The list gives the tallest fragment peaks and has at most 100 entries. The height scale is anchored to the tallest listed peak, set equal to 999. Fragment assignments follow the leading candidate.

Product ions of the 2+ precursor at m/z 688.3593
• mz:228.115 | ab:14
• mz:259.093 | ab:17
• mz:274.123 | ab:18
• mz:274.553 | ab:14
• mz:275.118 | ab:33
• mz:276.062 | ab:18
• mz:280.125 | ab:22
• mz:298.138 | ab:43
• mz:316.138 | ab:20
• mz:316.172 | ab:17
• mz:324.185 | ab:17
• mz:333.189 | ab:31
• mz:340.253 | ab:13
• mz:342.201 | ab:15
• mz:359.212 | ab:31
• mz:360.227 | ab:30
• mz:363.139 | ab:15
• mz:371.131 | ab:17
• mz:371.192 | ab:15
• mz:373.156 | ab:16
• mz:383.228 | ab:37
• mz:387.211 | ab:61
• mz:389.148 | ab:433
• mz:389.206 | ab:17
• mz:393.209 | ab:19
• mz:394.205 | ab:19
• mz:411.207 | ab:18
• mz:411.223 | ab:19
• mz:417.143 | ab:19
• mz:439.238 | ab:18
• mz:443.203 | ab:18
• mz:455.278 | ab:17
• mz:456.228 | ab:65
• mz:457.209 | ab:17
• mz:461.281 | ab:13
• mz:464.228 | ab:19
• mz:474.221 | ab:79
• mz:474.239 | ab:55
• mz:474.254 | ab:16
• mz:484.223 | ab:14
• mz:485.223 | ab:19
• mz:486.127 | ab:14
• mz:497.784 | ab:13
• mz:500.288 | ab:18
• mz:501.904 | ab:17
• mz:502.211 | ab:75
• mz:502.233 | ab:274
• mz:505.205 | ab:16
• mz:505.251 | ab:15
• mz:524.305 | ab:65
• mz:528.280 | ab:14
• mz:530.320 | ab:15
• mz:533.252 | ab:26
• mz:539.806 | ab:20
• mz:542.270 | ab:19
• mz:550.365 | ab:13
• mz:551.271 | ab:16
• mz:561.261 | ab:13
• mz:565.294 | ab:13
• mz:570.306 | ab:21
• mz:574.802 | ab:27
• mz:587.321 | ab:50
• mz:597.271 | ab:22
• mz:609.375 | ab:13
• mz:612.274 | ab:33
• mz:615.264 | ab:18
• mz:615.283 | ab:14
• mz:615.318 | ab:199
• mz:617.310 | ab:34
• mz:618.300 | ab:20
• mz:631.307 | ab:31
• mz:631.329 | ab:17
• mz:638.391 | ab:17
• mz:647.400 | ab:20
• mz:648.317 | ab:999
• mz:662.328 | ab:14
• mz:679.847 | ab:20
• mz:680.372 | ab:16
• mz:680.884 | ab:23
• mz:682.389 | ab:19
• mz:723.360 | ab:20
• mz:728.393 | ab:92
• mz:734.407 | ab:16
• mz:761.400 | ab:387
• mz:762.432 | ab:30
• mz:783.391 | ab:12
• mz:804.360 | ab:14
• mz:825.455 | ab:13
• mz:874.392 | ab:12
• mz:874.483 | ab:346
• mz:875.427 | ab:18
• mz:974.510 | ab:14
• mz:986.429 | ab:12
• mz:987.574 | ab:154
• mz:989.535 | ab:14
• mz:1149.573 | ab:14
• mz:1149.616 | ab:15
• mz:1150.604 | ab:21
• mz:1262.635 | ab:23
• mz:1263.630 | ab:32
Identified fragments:
333.189	y2 +WK
464.228	y3 +M
551.271	y4 +S
648.317	y5 +P
761.400	y6 +L
874.483	y7 +L
987.574	y8 +L
1262.635	y10 +DC[Carbamidomethyl]
389.148	b3 +IDC[Carbamidomethyl]
502.233	b4 +L
615.318	b5 +L
728.393	b6 +L
825.455	b7 +P
533.252	y4-H2O
565.294	y9-H2O^2
484.223	b4-H2O
474.239	a4
587.321	a5
679.847	parent-NH3^2
274.123	internal-C[Carbamidomethyl]L
500.288	internal-C[Carbamidomethyl]LLL
502.211	internal-PSMW
1263.630	y10 M+1
Top hit: IDC[Carbamidomethyl]LLLPSMWK (prob. 0.99)
Mass error: +0.1 ppm
Explained intensity: 67%
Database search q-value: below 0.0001
Protein: GT1-family glycosyltransferase (CCNA_00469, A0A0H3C3T2)
Protein positions: 296-306
Observed mass: 1374.704 Da
Residues the ladder does not order: D2-C3, W10-K11

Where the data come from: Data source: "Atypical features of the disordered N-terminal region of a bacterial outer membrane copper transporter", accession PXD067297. The sample was taken from Caulobacter vibrioides NA1000. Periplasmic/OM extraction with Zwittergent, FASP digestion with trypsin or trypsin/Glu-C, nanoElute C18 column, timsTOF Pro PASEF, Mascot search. Conditions of this sample: strain: NA1000; medium: PYE. The proteins had been digested by trypsin. The instrument in this experiment was timsTOF Pro.